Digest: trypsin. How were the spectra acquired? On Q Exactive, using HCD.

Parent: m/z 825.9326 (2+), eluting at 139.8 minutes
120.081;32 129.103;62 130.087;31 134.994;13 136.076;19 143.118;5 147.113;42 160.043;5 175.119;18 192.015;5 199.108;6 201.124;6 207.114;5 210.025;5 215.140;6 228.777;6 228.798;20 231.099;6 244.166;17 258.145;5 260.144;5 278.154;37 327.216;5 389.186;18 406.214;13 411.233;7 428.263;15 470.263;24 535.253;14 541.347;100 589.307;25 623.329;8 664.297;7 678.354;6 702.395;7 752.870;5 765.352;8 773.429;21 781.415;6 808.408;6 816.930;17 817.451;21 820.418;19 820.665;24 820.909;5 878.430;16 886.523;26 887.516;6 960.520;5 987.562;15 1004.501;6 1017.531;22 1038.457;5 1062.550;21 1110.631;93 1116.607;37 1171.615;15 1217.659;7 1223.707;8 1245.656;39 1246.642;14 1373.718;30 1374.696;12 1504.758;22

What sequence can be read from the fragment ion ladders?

The precursor's neutral mass is 1649.851 Da, given m/z 825.9326 and charge 2+.

Reading the y ions from the C-terminus, with water plus a proton (19.018) as the start:
y1 147.113: +128.095 = K
y2 278.154: +131.041 = M
y3 406.214: +128.060 = Q
y4 535.253: +129.039 = E
y5 664.297: +129.044 = E
y6 765.352: +101.055 = T
y7 878.430: +113.078 = L/I
y9 1062.550: +184.120 = maybe A + L/I; order not shown
The last y ion falls 588.31 short of MH+, which corresponds to unidentified residues

b series (read from the N-terminus; start 1.007, a proton):
b 327.216: +326.209 = unidentified residues
b 589.307: +262.091 = maybe D + F, or M + M; order not shown
b 702.395: +113.088 = L/I
b 773.429: +71.034 = A
b 886.523: +113.094 = L/I
b 987.562: +101.039 = T
b 1116.607: +129.045 = E
b 1245.656: +129.049 = E
b 1373.718: +128.062 = Q
b 1504.758: +131.040 = M
End of the b ladder to MH+ - H2O: 128.09 = K

From these steps alone: <326.209><262.091>LALTEEQMK. L stands for leucine or isoleucine, which have the same mass.

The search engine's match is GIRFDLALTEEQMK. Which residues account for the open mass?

326.209 = GIR (calculated 326.207)
262.091 = FD (calculated 262.095)
Peptide mass: 1649.845 Da (calculated).

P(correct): 99%
Fragment ions:
147.113 → y1 +K
278.154 → y2 +M
406.214 → y3 +Q
535.253 → y4 +E
664.297 → y5 +E
765.352 → y6 +T
878.430 → y7 +L
1062.550 → y9 +LA
327.216 → b3 +GIR
589.307 → b5 +FD
702.395 → b6 +L
773.429 → b7 +A
886.523 → b8 +L
987.562 → b9 +T
1116.607 → b10 +E
1245.656 → b11 +E
623.329 → b11^2
1373.718 → b12 +Q
1504.758 → b13 +M
752.870 → b13^2
129.103 → y1-H2O
130.087 → y1-NH3
260.144 → y2-H2O
389.186 → y3-NH3
678.354 → b12-H2O^2
143.118 → a2
1217.659 → a11
816.930 → p-H2O^2
215.140 → internal-LT
231.099 → internal-TE
120.081 → F immonium